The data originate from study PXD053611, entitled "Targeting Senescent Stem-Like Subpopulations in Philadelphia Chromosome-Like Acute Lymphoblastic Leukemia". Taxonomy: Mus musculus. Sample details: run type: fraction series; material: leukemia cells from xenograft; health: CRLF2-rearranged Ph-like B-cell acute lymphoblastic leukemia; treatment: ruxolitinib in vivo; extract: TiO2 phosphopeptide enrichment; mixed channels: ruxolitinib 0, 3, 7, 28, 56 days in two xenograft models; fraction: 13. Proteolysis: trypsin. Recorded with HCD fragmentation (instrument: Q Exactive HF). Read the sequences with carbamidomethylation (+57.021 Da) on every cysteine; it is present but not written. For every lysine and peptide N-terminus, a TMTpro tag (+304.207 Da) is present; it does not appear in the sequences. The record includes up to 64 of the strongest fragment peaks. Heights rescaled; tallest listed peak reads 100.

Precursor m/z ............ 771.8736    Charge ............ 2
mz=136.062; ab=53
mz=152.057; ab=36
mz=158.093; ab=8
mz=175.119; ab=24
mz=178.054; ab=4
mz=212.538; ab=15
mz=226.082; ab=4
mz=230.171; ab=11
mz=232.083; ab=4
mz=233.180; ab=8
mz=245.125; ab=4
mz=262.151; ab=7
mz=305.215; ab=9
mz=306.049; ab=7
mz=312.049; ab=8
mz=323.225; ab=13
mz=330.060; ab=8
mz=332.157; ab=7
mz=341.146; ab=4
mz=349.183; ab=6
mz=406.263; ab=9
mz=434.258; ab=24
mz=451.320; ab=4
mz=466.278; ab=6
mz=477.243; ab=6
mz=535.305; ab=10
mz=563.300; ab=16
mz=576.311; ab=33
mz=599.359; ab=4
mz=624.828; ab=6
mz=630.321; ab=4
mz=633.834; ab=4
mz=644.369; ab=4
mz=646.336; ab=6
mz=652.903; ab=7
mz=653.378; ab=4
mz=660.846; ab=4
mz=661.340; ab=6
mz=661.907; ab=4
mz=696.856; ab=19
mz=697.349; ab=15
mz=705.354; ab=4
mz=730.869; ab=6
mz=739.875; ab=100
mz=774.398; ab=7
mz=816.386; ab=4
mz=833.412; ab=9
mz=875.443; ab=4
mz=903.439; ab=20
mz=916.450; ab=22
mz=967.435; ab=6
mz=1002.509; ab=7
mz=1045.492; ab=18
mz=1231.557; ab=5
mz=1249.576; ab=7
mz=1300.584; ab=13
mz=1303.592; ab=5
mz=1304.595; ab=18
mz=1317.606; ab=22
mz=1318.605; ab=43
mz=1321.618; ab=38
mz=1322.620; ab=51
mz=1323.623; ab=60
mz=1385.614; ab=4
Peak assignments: {"y1": 175.12, "y2": 262.15, "y3": 349.18, "y4": 477.24, "y5": 576.31, "y6": 705.35, "y7": 833.41, "b1": 434.26, "b2": 563.30, "b5": 967.44, "y1-NH3": 158.09, "y2-NH3": 245.13, "y3-NH3": 332.16, "y7-NH3": 816.39, "y8-CH4SO": 916.45, "y9-CH4SO": 1045.49, "b3-CH4SO": 646.34, "b4-CH4SO": 774.40, "b5-CH4SO": 903.44, "b6-CH4SO": 1002.51, "a1": 406.26, "a2": 535.31, "prec-CH4SO++": 739.88, "intact tag": 305.22}
Call: Q(+0.98)EM(+15.99)QEVQSSR (prob. 99%)
Modifications: deamidation on Q1 and oxidation on M3
Calculated monoisotopic mass: 1541.7316 Da
Precursor mass error: +0.7 ppm
Matched intensity: 40%
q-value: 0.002